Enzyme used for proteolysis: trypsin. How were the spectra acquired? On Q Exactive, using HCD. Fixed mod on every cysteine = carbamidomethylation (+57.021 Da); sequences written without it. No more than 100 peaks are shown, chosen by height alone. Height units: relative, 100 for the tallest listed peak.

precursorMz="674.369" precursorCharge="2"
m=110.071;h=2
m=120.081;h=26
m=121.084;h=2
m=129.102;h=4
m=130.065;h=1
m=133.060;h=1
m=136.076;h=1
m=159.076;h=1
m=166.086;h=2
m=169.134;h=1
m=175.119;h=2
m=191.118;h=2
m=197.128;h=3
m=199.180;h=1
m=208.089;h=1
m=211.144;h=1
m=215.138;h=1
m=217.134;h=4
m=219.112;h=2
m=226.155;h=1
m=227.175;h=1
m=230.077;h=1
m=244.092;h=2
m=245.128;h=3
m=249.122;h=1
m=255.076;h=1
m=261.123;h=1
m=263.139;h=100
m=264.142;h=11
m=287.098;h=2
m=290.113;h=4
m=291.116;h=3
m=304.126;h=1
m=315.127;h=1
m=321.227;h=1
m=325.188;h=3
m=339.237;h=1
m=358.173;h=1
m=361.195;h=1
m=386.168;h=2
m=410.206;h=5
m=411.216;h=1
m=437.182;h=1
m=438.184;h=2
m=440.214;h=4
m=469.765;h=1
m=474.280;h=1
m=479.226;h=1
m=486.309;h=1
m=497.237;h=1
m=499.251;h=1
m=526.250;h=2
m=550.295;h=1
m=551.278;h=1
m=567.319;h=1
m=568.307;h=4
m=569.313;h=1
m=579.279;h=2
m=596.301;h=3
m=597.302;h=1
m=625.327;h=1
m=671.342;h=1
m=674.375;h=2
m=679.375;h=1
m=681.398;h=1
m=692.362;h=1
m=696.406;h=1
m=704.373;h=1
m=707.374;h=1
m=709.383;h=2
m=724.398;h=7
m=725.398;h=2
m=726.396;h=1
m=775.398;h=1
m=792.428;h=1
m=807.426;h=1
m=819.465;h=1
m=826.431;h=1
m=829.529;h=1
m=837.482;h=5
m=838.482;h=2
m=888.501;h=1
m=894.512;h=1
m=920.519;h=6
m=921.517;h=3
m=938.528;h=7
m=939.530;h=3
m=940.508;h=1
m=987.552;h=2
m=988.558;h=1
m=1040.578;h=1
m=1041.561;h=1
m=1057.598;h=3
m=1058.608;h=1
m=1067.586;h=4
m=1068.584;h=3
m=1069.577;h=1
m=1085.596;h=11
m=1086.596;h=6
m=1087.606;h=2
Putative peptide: KPLNDGVLTFPF - 0.99
Mods: none; Monoisotopic mass: 1346.7234 Da; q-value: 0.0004; Neutral mass: 1346.723 Da
Marked peaks: y2 (263.139) | imm. F (120.081) | y2 isotope (264.142) | b10 (1085.596) | b9 (938.528) | b7 (724.398) | b10 isotope (1086.596) | b9-H2O (920.519) | y3 (410.206) | b8 (837.482) | b5 (568.307) | b10-H2O (1067.586) | internal-PLND (440.214) | internal-PLNDGV (596.301) | b10-H2O isotope (1068.584) | b9-H2O isotope (921.517) | internal-LT-H2O (197.128) | y2-H2O (245.128) | b9 isotope (939.530) | internal-PLN (325.188) | a10 (1057.598) | imm. F isotope (121.084) | y1 (166.086) | internal-NDGV (386.168) | b8 isotope (838.482) | b10 2nd isotope (1087.606) | b7 isotope (725.398) | internal-NDG (287.098) | b3 (339.237) | b2 (226.155) | b5-NH3 (551.278) | b3-H2O (321.227) | a7 (696.406) | b5 isotope (569.313) | internal-LT (215.138) | a10 isotope (1058.608) | b6 (625.327) | internal-PL (211.144) | b9^2 (469.765) | b7-NH3 (707.374) | internal-PLNDG (497.237) | b5-H2O (550.295) | b8-H2O (819.465) | internal-ND (230.077) | internal-PLNDGV isotope (597.302) | b7 2nd isotope (726.396) | internal-TF (249.122)